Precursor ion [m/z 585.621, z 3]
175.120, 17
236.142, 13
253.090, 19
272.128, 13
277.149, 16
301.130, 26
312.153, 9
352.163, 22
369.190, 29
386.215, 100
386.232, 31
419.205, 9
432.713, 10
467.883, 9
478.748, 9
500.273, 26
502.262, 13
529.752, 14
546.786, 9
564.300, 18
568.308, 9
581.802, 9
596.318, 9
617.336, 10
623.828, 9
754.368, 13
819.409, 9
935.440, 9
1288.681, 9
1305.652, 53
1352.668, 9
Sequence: YHRRPGSM[+15.9949]GPVDPNR
How sure: 0.90
Could also be: none found
Modifications: oxidation on M8
Chemical formula: C73H115N27O22S
Monoisotopic mass: 1753.8431 Da
Matched intensity: 46%
Bonds covered: 4 of 14
Neutral mass: 1753.841 Da
Fragment matches: y3 = 386.215, b12-CH4SO = 1305.652, y3-NH3 = 369.190, b2 = 301.130, y1 = 175.120, b9++ = 529.752, int PVD = 312.153, b7-NH3++ = 419.205

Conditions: The sample was prepared from Bacillus subtilis. The sample: extract: phosphopeptide enrichment. Peptides were generated by digestion with trypsin. Tandem mass spectra were obtained on TripleTOF 5600.